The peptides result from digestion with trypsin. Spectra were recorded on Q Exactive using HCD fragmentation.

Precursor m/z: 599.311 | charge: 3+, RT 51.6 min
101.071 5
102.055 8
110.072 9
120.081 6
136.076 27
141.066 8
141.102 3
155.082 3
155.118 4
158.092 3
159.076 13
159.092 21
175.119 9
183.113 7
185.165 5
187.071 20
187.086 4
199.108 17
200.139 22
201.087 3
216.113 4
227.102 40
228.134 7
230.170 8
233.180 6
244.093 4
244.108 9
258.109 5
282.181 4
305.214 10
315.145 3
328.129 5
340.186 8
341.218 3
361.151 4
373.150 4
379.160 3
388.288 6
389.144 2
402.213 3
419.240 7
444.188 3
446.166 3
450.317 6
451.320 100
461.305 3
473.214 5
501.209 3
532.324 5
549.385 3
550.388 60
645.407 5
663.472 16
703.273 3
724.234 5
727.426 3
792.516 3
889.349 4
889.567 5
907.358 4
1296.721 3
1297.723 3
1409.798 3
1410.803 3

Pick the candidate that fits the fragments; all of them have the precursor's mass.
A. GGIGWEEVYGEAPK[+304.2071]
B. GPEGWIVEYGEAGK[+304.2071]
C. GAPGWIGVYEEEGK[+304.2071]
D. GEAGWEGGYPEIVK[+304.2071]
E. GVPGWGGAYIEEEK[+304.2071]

D (GEAGWEGGYPEIVK[+304.2071]).

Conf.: high
Peak labels: 102.055 is imm E; 136.076 is imm Y; 159.076 is a2; 159.092 is imm W; 187.071 is b2; 199.108 is PE-CO internal; 201.087 is EA internal; 216.113 is GW-CO internal; 227.102 is PE internal; 244.093 is EGG internal; 244.108 is GW internal; 258.109 is b3; 305.214 is intact tag; 315.145 is AGW internal; 340.186 is PEI internal; 373.150 is GWE internal; 444.188 is EAGW internal; 451.320 is y1; 473.214 is a5; 501.209 is b5; 550.388 is y2; 663.472 is y3; 792.516 is y4; 889.349 is b9-H2O; 889.567 is y5; 907.358 is b9